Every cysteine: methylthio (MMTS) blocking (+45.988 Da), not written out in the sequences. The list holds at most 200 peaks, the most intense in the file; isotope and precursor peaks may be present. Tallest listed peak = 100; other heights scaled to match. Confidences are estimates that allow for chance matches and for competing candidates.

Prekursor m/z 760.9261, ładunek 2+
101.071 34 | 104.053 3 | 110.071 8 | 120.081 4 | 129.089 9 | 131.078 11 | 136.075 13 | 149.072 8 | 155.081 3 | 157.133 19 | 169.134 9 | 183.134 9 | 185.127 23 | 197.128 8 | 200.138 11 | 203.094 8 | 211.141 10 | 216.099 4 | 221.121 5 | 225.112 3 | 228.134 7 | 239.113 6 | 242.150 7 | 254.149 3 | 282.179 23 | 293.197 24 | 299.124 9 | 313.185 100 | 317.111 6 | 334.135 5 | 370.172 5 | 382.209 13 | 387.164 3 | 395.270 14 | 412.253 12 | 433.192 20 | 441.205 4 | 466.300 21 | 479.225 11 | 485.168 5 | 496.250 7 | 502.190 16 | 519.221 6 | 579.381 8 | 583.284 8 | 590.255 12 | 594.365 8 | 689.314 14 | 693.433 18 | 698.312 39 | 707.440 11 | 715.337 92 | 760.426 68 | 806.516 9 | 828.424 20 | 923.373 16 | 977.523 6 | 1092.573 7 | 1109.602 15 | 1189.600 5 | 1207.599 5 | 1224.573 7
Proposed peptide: AIQVPLALPVGQNSN
How sure: near certain
Chemical formula: C67H113N19O21
Calculated monoisotopic mass: 1519.8358 Da
Error: +1.2 ppm
Matched intensity: 58%
Protein: Vitellogenin (EOD39_12989, A0A662YPP2)
Position in protein: 1327-1341
Specificity: one end was not made by the enzyme
Order not fixed by the main ion series: A1-I2, P5-A7, P9-V10, G11-Q12, N13-N15
Marked peaks:
b3: 313.19
y7: 715.34
y7-17: 698.31
Q immonium: 101.07
PLA internal: 282.18
b2: 185.13
y8: 828.42
a2: 157.13
b7: 693.43
y5-17: 502.19
y11: 1109.60
PVGQ internal: 382.21
b4: 412.25
QV-28 internal: 200.14
b8: 806.52
VP-28 internal: 169.13
VP internal: 197.13
PVGQNS internal: 583.28
IQ internal: 242.15
PVGQN internal: 496.25
y11-17: 1092.57
QV internal: 228.13
y5: 519.22
y3-17: 317.11
y3: 334.14
PVG internal: 254.15
GQNS internal: 387.16

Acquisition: Organism: Acipenser baerii. Protein cleavage by trypsin. The instrument used was Orbitrap Exploris 480.